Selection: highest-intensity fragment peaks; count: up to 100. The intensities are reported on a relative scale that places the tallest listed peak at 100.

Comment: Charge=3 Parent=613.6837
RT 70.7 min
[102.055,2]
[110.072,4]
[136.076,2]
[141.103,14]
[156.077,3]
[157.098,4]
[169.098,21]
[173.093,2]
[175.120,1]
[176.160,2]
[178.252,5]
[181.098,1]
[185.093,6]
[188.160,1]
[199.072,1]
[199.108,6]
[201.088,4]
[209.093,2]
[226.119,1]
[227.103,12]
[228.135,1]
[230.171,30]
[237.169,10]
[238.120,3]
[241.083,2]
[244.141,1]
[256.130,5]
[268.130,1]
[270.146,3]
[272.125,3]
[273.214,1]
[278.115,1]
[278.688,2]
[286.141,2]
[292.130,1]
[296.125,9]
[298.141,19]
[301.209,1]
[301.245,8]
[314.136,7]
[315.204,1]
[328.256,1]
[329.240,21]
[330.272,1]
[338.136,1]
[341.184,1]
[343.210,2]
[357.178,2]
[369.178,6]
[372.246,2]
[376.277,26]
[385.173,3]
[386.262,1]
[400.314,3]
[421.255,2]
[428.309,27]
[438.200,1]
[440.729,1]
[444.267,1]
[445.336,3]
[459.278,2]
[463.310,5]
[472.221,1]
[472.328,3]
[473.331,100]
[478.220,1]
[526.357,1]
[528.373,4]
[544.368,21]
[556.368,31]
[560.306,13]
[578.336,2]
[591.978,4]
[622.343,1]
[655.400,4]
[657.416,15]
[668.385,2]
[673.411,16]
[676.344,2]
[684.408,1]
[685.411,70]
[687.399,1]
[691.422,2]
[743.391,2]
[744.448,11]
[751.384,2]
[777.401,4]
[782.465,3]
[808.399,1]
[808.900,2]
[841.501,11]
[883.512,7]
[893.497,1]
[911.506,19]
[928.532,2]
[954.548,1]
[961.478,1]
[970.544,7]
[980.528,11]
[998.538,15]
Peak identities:
y1	376.277
y2	473.331
y2^2	237.169
y3	544.368
y4	673.411
y5	744.448
y6	841.501
y6^2	421.255
y7	928.532
b1	329.240
b2	428.309
b3	556.368
b4	685.411
b5	782.465
b6	911.506
b7	998.538
y3-18	526.357
y4-18	655.400
b4-17	668.385
b6-18	893.497
b7-18	980.528
a1	301.245
a2	400.314
a3	528.373
a4	657.416
a6	883.512
a7	970.544
internal PA-28	141.103
internal SP-28	157.098
internal PA	169.098
internal AE-28	173.093
internal SP	185.093
internal EP-28	199.108
internal AE	201.088
internal EP-18	209.093
internal EP	227.103
internal VQ	228.135
internal SPA-18	238.120
internal SPA	256.130
internal AEA	272.125
internal PQ[+0.9840]S-18	296.125
internal PAE	298.141
internal PQ[+0.9840]S	314.136
internal VQE	357.178
internal PAEA	369.178
internal Q[+0.9840]SPA	385.173
imm(E)	102.055
tag ion	230.171
Peptide candidates:
1. [+229.1629]-VVQEPQ[+0.9840]SPAEAPK[+229.1629]: confident
Precursor error: +5.5 ppm; Cleavages seen: 12 of 12; From protein: Acetyl-CoA carboxylase, biotin carboxyl carrier protein (Dhaf_3508, B8FQ65); Residues: 530-542; Species: Desulfitobacterium hafniense

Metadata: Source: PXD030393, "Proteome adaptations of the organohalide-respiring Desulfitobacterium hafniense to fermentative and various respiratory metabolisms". The specimen is from Desulfitobacterium hafniense DCB-2. Recorded for this sample: strain: DCB-2; material: cells; extract: OFF-Gel peptide fraction; fraction: 01. Protease: trypsin. Data were collected with HCD fragmentation on Orbitrap Fusion Lumos.